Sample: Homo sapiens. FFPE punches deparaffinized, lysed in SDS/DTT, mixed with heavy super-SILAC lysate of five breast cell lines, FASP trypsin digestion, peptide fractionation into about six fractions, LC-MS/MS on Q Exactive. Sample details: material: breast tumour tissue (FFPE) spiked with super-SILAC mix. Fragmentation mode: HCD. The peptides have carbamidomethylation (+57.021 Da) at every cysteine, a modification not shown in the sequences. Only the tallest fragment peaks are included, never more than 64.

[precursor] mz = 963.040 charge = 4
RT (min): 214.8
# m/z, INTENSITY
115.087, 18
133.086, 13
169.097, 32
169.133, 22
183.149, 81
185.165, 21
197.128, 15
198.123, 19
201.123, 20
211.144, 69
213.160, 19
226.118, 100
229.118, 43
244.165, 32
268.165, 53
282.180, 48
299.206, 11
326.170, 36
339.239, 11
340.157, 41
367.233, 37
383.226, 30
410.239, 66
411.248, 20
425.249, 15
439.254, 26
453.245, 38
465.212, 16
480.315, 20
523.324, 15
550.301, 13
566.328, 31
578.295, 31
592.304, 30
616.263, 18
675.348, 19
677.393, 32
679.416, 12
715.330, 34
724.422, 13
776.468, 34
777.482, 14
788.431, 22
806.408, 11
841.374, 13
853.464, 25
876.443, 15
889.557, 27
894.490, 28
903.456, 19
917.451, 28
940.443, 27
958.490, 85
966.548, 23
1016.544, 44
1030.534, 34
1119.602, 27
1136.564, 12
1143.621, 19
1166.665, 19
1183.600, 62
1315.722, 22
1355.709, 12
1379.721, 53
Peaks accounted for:
958.490	y8
410.239	PLAQ internal
1183.600	y10
268.165	PAV internal
1379.721	y12
282.180	PLA internal
1016.544	b9
229.118	b2
453.245	LPQN internal
367.233	PAVV internal
326.170	b3
715.330	PEIM[Oxidation]EV internal
244.165	y2
566.328	PQNIL internal
578.295	PYGFL internal
592.304	y10++
894.490	y8-CH4SO
1119.602	y10-CH4SO
439.254	b4
1315.722	y12-CH4SO
201.123	a2
480.315	PAVVL internal
675.348	PIPYGF internal
903.456	b8
616.263	PEIM[Oxidation]E internal
465.212	PYGF internal
Best candidate: VEPIPYGFLPQNILPLAQPAVVLPVPQPEIM[Oxidation]EVPK
Confidence in the match: 90%
Chemical formula: C183H290N40O48S
Explained intensity: 50%
Organism: Homo sapiens
Residues the ladder does not order: V1-E2, P5-F8, P10-L23, P24-V25, P26-Q27, P28-V33, P34-K35